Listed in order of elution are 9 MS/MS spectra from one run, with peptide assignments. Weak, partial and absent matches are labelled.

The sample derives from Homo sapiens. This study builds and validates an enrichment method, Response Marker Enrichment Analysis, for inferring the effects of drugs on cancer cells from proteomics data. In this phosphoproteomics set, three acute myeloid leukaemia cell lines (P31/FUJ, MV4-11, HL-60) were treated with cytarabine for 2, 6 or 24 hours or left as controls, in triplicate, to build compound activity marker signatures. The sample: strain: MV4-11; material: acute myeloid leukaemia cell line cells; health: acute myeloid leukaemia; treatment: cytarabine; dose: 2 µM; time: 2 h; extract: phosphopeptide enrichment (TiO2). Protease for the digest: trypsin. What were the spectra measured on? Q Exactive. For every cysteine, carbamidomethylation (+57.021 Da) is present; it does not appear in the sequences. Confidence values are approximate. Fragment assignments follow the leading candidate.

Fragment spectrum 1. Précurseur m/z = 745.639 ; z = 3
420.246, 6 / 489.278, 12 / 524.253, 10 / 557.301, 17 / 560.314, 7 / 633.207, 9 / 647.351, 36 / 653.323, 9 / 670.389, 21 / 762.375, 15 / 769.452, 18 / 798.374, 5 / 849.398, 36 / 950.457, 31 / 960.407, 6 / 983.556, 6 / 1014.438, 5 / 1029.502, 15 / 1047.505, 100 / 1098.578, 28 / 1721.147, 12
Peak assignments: y_4 at 489.278, y_5 at 560.314, y_6 at 647.351, y_7 at 762.375, y_8 at 849.398, y_9 at 950.457, y_10 at 1047.505, y_10 2+ at 524.253, y_19 2+ at 960.407, y_10-H2O at 1029.502
Proposed sequence: MSPMGTASGSNS(ph)PTSDSASVQR - 0.40; else MS(ph)PMGTASGSNSPTSDSASVQR - 0.30; else MSPMGTAS(ph)GSNSPTSDSASVQR - 0.10; else MSPMGTASGS(ph)NSPTSDSASVQR - 0.10
Species: Homo sapiens

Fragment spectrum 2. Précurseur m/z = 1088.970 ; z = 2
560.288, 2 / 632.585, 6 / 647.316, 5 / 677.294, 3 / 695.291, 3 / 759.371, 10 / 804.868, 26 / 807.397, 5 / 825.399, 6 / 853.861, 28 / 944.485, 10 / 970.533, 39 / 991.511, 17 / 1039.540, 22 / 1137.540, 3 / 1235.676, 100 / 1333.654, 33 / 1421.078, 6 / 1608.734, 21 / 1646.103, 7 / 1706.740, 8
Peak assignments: y_5 at 560.288, y_6 at 647.316, y_9 at 944.485, y_16 at 1706.740, y_16 2+ at 853.861, y_16-H3PO4 at 1608.734, y_16-H3PO4 2+ at 804.868
Proposed sequence: DGGGLAPPPGSCS(ph)PSLSPSSNR - 0.50; else DGGGLAPPPGS(ph)CSPSLSPSSNR - 0.05

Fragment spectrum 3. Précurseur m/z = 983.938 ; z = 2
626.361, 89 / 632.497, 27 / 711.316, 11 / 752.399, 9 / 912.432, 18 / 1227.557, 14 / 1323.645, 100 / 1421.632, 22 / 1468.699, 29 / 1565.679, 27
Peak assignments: y_6 at 626.361, y_13 at 1421.632, y_13 2+ at 711.316, y_15 at 1565.679, y_8-H3PO4 at 752.399, y_9-H3PO4 at 912.432, y_13-H3PO4 at 1323.645
Proposed sequence: NSSLGSPSNLCGS(ph)PPGSIR - 0.90
Elemental formula: C76H128N25O32PS
Calculated mass: 1965.8616 Da
Intensity explained: 80%
Species: Homo sapiens

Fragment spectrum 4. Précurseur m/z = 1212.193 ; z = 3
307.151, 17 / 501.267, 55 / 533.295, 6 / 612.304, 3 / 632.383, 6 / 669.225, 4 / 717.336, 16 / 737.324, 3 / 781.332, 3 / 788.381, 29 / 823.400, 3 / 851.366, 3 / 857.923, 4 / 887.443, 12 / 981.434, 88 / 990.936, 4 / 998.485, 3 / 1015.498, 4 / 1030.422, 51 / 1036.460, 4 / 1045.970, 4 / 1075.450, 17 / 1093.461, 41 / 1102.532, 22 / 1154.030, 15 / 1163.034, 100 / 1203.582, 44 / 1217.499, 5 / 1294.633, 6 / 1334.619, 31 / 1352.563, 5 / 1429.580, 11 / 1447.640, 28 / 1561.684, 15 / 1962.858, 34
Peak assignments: y_5 at 501.267, y_7 at 717.336, y_8 at 788.381, y_9 at 887.443, y_10 at 1015.498, y_11 at 1102.532, y_12 at 1203.582, y_13 at 1334.619, y_16 2+ at 823.400, b_6 at 737.324, b_7 at 851.366, b_9 at 1093.461, b_13 at 1561.684, b_13 2+ at 781.332, y_6-H2O at 612.304, y_10-NH3 at 998.485, y_17-H3PO4 2+ at 857.923, b_9-H2O at 1075.450
Proposed sequence: ENENIHNQNPEELCTS(ph)PTLMTSQVASEPGEAK - 0.80; else ENENIHNQNPEELCT(ph)SPTLMTSQVASEPGEAK - 0.05
Species: Homo sapiens

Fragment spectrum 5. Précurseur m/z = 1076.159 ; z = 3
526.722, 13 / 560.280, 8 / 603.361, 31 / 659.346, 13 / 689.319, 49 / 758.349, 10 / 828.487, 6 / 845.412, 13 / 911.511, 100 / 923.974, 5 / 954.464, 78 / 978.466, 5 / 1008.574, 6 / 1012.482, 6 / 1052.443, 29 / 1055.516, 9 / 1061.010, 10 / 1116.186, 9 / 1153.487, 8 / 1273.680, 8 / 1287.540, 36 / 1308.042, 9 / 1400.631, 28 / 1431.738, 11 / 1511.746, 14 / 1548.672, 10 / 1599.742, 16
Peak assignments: y_7 at 689.319, y_10 at 1052.443, y_10 2+ at 526.722, y_11 at 1153.487, b_5 at 603.361, y_8-H3PO4 at 758.349, y_10-H3PO4 at 954.464, y_11-H3PO4 at 1055.516, y_16-H3PO4 at 1599.742, b_8-H3PO4 at 911.511, b_9-H3PO4 at 1008.574, b_13-H2O at 1511.746
Proposed sequence: FSVIRPQT(ph)PPPQTPSSCLTPVS(ph)PGTSDGR - 0.80; else FSVIRPQTPPPQT(ph)PSSCLTPVS(ph)PGTSDGR - 0.05
Species: Homo sapiens

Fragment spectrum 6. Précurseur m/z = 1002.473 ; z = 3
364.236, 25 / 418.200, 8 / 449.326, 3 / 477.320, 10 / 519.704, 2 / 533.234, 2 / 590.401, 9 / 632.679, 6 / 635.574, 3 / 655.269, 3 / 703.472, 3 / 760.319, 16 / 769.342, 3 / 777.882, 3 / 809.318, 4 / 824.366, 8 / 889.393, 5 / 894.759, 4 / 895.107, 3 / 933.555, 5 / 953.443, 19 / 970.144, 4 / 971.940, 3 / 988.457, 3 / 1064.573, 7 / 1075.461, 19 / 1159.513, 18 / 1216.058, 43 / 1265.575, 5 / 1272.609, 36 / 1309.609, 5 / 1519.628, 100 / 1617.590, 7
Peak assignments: y_3 at 418.200, y_4 at 533.234, y_8 at 889.393, y_10 at 1075.461, y_14 at 1617.590, y_14 2+ at 809.318, b_3 at 364.236, b_4 at 477.320, b_5 at 590.401, b_8 at 933.555, b_9 at 1064.573, y_14-H3PO4 at 1519.628, y_14-H3PO4 2+ at 760.319, y_15-H3PO4 2+ at 824.366, y_21-H3PO4 2+ at 1159.513, y_22-H3PO4 2+ at 1216.058, y_23-H3PO4 2+ at 1272.609, a_4 at 449.326
Proposed sequence: LLHLLLDDMPVKPYS(ph)DGEGGIEDENR - 0.90
Elemental formula: C127H202N33O47PS
Calculated mass: 3004.3889 Da
Intensity explained: 83%
Species: Homo sapiens

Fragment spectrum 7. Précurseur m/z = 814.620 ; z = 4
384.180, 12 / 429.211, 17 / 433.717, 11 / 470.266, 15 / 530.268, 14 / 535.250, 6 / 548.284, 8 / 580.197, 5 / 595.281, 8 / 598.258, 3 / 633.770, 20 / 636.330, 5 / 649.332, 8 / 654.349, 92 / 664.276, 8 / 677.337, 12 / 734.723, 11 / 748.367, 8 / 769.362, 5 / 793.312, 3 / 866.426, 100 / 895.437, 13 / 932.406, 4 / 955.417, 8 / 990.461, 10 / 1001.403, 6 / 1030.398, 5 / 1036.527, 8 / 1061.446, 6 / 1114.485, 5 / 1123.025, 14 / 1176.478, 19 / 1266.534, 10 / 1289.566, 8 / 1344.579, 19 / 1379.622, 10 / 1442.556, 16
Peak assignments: y_4 at 470.266, y_6 at 654.349, y_7 at 769.362, y_8 at 866.426, y_8 2+ at 433.717, y_10 at 1036.527, b_4 at 429.211, b_5 at 530.268, y_6-H2O at 636.330, y_20-H3PO4 2+ at 990.461, y_22-H2O 2+ at 1114.485, y_23-H3PO4 2+ at 1123.025, b_10-H2O at 895.437, int PPAPGD at 535.250
Proposed sequence: (ac)-AALMTPGTGAPPAPGDFSGEGS(ph)QGLPDPSPEPK - 0.40; else (ac)-AALMTPGTGAPPAPGDFS(ph)GEGSQGLPDPSPEPK - 0.40; else (ac)-AALMTPGT(ph)GAPPAPGDFSGEGSQGLPDPSPEPK - 0.10
Species: Homo sapiens

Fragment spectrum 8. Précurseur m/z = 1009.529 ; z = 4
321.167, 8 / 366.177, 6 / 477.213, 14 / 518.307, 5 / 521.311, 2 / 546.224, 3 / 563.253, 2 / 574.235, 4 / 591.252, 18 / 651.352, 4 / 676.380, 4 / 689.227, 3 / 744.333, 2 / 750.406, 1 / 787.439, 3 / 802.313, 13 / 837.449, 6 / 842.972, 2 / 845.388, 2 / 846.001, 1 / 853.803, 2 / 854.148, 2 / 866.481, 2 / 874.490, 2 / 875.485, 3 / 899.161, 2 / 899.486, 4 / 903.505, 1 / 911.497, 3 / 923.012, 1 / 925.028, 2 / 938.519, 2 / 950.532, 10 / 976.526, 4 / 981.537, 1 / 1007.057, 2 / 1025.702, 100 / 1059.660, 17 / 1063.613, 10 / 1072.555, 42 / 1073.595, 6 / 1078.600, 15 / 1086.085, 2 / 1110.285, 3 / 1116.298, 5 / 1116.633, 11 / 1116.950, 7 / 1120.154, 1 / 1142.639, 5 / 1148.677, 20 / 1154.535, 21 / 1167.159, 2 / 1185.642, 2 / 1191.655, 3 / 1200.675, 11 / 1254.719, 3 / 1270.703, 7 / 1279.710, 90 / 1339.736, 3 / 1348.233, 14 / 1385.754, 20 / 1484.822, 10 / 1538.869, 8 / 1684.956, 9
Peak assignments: y_5 at 651.352, y_6 at 750.406, y_7 at 837.449, y_8 at 950.532, y_9 at 1063.613, y_10 at 1200.675, y_12 at 1385.754, y_13 at 1484.822, y_15 at 1684.956, y_15 2+ at 842.972, y_16 2+ at 911.497, y_20 2+ at 1116.633, y_21 2+ at 1167.159, y_23 2+ at 1279.710, y_24 2+ at 1348.233, y_24 3+ at 899.161, y_30 3+ at 1078.600, y_31 3+ at 1116.298, b_6 at 689.227, b_7 at 802.313, y_23-H2O 2+ at 1270.703, y_24-NH3 2+ at 1339.736, b_5-H3PO4 at 477.213, b_6-H3PO4 at 591.252, int PGLLH at 518.307
Proposed sequence: (pyro)-QAS(ph)PQNLGTPGLLHPQTSPLLHSLVGQHILSVQQFTK - 0.90
Elemental formula: C178H285N50O55P
Calculated mass: 4034.0779 Da
Intensity explained: 48%
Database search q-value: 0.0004
Species: Homo sapiens

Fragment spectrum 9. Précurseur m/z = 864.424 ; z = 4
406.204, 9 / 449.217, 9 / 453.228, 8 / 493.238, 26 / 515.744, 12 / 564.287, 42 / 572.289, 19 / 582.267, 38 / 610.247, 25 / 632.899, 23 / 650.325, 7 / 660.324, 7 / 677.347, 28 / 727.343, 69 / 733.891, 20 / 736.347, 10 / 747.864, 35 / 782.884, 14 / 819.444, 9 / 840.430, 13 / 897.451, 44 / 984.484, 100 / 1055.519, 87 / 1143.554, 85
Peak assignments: y_4 at 493.238, y_5 at 564.287, y_6 at 727.343, y_7 at 840.430, y_8 at 897.451, y_9 at 984.484, y_10 at 1055.519, y_14 2+ at 747.864, b_4 at 453.228, b_5 at 582.267, b_7 at 736.347, b_14 2+ at 782.884, b_10-H3PO4 2+ at 515.744, b_11-H3PO4 at 1143.554, b_11-H3PO4 2+ at 572.289, b_13-H3PO4 2+ at 677.347, b_14-H3PO4 2+ at 733.891
Proposed sequence: MHLAEPGPQS(ph)LPLLLGPEPNDLASGLYASVCK - 0.90
Elemental formula: C150H241N38O49PS2
Calculated mass: 3453.6714 Da
Intensity explained: 88%
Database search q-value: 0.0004
Species: Homo sapiens